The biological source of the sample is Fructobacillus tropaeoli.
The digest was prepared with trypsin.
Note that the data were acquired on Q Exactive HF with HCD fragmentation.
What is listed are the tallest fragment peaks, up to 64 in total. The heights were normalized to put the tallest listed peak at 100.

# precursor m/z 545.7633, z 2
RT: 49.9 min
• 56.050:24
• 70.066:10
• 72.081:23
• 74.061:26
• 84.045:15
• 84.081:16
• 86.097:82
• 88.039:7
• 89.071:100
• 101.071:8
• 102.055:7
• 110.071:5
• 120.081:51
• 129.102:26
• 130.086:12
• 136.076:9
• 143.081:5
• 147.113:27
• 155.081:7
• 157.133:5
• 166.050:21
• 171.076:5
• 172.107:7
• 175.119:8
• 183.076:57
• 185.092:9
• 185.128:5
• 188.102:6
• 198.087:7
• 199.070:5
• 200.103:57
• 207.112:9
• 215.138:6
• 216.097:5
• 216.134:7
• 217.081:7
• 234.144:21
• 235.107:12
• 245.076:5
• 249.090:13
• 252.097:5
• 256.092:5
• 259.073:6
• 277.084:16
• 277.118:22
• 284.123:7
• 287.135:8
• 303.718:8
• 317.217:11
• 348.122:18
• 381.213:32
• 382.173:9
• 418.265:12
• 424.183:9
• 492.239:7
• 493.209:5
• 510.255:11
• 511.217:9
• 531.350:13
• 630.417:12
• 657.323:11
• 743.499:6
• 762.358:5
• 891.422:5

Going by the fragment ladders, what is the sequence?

Precursor (2+) at m/z 545.7633: neutral mass 1089.512 Da.

y ladder, read from the C-terminal end, beginning with water plus a proton (19.018):
y1 147.113: +128.095 = K
y2 234.144: +87.031 = S
y3 381.213: +147.069 = F
y4 510.255: +129.042 = E
y5 657.323: +147.068 = F
y7 891.422: +234.099 = a gap, perhaps A + Y, or F + S, or H + P
Final y -> MH+: 199.10 = a gap, perhaps A + Q

The b series goes from the N-terminus, and its starting value is a proton (1.007):
b2 200.103: +199.096 = a gap, perhaps A + Q
b3 287.135: +87.032 = S

Joining the ladders at b 287.135 and y 657.323: 147.07 = F

The steps fix (199.096 Da)SFFEFSK, where a mass stands for residues that they leave open.

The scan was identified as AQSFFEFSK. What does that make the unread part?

199.096: AQ, 199.096 by calculation
Total: 1089.513 Da calculated, 1089.512 Da from the precursor.

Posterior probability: 0.99
What each peak is:
183.08	b2-NH3
200.10	b2
120.08	Imm-F
381.21	y3
147.11	y1
129.10	y1-H2O
234.14	y2
84.08	Imm-K-NH3
84.05	Imm-E-H2O
130.09	y1-NH3
657.32	y5
510.26	y4
424.18	FFE internal
511.22	SFFE internal
382.17	SFF internal
101.07	Imm-Q
287.14	b3
102.06	Imm-E
172.11	a2
492.24	y4-H2O
216.13	y2-H2O
891.42	y7
Another precursor seems to contribute: M[+15.9949]EALVLTGLK [z=2] - b2 277.08, y3 317.22, b3 348.12, y4 418.27, y5 531.35, y6 630.42, y7 743.50